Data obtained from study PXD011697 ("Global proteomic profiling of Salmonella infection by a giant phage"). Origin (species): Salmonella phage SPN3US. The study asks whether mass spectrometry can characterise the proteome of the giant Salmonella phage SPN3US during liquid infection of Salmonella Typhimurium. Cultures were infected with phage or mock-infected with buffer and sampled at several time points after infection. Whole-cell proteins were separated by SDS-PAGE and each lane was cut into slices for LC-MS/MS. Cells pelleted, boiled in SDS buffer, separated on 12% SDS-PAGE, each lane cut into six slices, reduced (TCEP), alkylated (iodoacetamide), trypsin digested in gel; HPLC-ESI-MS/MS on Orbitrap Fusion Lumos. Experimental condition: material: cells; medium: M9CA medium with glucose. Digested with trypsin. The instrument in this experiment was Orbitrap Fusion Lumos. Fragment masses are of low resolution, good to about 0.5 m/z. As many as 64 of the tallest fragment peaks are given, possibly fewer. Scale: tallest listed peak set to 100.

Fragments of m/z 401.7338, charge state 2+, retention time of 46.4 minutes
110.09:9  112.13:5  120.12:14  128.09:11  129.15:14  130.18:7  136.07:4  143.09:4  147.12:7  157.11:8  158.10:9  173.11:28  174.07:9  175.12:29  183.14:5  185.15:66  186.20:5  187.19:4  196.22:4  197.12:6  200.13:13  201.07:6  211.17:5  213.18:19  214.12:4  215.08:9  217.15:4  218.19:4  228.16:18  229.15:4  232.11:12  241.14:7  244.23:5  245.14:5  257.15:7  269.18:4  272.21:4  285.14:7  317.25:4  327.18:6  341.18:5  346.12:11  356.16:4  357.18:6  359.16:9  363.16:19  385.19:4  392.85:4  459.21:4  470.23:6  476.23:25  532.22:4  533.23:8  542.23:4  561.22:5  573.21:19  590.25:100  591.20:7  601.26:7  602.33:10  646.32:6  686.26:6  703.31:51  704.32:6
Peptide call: VLNLMGR - very high
Calculated mass: 801.4531 Da
Precursor mass error: -0.1 ppm
Intensity explained: 55%
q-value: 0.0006
Residues the ladder does not order: none
Interpreted peaks:
  157.11 y1-H2O
  158.10 y1-NH3
  175.12 y1
  185.15 a2
  213.18 b2
  215.08 y2-NH3
  232.11 y2
  327.18 b3
  346.12 y3-NH3
  363.16 y3
  459.21 y4-NH3
  476.23 y4
  573.21 y5-NH3
  590.25 y5
  591.20 y5 13C
  703.31 y6
  704.32 y6 13C